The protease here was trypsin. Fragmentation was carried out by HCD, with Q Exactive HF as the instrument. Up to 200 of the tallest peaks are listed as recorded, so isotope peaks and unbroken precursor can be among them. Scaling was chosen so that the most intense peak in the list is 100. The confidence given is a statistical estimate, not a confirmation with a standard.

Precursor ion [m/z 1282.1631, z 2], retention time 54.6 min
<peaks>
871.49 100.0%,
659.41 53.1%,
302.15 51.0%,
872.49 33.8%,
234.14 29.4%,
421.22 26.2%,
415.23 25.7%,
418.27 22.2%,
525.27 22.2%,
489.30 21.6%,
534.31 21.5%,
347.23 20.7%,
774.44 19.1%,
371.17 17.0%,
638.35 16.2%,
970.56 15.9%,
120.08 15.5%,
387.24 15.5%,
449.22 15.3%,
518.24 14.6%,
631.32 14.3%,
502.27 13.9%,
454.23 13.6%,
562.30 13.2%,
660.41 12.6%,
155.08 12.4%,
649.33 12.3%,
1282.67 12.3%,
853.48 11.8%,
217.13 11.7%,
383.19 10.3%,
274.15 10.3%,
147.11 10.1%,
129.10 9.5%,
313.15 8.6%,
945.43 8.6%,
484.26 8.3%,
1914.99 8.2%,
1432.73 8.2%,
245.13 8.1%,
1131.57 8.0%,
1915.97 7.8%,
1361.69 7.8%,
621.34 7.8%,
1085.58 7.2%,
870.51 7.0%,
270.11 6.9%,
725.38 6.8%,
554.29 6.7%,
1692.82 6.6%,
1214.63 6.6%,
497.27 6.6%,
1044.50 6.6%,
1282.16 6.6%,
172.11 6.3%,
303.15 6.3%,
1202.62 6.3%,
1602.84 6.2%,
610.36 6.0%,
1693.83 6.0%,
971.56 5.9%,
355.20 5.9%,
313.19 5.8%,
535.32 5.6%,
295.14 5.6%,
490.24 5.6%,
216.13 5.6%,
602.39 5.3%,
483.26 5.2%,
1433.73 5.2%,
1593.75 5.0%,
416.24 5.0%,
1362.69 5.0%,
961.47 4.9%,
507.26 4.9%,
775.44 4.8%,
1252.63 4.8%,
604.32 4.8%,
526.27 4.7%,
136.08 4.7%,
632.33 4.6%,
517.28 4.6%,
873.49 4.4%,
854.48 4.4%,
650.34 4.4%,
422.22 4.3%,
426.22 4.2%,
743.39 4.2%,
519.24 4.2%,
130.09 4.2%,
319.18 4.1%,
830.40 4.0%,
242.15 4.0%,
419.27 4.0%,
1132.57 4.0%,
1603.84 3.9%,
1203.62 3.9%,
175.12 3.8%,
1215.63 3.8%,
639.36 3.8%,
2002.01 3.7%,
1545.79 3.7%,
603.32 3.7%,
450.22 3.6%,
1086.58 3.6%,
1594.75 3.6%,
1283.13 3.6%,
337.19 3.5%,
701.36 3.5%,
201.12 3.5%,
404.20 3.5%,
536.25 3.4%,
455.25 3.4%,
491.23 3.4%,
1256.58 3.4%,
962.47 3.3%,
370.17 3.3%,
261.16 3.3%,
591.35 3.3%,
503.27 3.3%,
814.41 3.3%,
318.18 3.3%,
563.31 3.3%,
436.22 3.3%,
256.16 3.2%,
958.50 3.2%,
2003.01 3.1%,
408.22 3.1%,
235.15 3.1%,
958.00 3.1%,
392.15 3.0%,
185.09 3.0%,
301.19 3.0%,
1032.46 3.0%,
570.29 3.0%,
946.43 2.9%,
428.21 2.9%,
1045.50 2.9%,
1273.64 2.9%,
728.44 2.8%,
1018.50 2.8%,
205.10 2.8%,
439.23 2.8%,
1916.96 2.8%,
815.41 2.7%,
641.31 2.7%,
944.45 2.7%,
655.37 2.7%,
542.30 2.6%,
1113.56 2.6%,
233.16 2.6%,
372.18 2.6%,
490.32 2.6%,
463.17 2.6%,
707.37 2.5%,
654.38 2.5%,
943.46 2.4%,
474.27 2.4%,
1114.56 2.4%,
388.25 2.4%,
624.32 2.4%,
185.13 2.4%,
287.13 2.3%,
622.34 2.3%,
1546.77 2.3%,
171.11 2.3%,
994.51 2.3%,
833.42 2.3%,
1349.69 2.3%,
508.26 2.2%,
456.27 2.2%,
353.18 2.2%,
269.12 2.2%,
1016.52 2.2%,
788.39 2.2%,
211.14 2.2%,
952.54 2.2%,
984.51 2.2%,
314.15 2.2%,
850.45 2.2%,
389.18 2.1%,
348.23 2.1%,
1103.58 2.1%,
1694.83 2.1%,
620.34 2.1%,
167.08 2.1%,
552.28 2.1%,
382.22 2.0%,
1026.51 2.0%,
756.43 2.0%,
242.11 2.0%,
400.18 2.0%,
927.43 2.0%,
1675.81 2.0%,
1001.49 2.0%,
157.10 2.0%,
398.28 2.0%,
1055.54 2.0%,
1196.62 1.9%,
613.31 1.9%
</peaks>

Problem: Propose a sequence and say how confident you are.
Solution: FPGM(+15.99)LSPSKGIAFEDVPN(+0.98)GLAALSK (fairly high, 90%)

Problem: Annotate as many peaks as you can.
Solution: F immonium at 120.08; y1-H2O at 129.10; y1-NH3 at 130.09; y1 at 147.11; int PG at 155.08; int SP-CO at 157.10; int SP-H2O at 167.08; int GI at 171.11; int SP at 185.09; int IA at 185.13; int LS at 201.12; y2-H2O at 216.13; a2 at 217.13; y2 at 234.14; y2 13C at 235.15; int GIA at 242.15; b2 at 245.13; int LAA at 256.16; int PN(+0.98)G at 270.11; a3 at 274.15; b3 at 302.15; b3 13C at 303.15; int PSK at 313.19; y3 at 347.23; y3 13C at 348.23; int PN(+0.98)GL at 383.19; int FED at 392.15; y4 at 418.27; y4 13C at 419.27; int PN(+0.98)GLA at 454.23; y5 at 489.30; int PN(+0.98)GLAA at 525.27; int PN(+0.98)GLAA 13C at 526.27; y7 at 659.41; y7 13C at 660.41; y8-H2O at 756.43; y8 at 774.44; y8 13C at 775.44; y9-H2O at 853.48; y9-H2O 13C at 854.48; y9 at 871.49; y9 13C at 872.49; y9 13C2 at 873.49; b9-NH3 at 944.45; y10-H2O at 952.54; y19^2 at 958.00; y19^2 13C at 958.50; b9 at 961.47; b9 13C at 962.47; y10 at 970.56; y10 13C at 971.56; b10 at 1018.50; y11 at 1085.58; y11 13C at 1086.58; b11-H2O at 1113.56; b11-H2O 13C at 1114.56; y12-H2O at 1196.62; b12 at 1202.62; b12 13C at 1203.62; y12 at 1214.63; y12 13C at 1215.63; precursor-NH3^2 at 1273.64; precursor^2 at 1282.16; precursor^2 13C at 1282.67; b13 at 1349.69; y13 at 1361.69; y13 13C at 1362.69; y14 at 1432.73; y14 13C at 1433.73; b15 at 1593.75; b15 13C at 1594.75; y16 at 1602.84; y16 13C at 1603.84; b16-NH3 at 1675.81; b16 at 1692.82; b16 13C at 1693.83; b16 13C2 at 1694.83; y19 at 1914.99

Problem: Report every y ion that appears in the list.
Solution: y1, y2, y3, y4, y5, y7, y8, y9, y10, y11, y12, y13, y14, y16 and y19.

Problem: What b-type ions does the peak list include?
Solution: b2, b3, b9, b10, b12, b13, b15 and b16.

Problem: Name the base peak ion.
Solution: The ion y9 gives the peak at m/z 871.49; it corresponds to the last 9 residues (PNGLAALSK), charge 1+.

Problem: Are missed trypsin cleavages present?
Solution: The count is 1, after K9.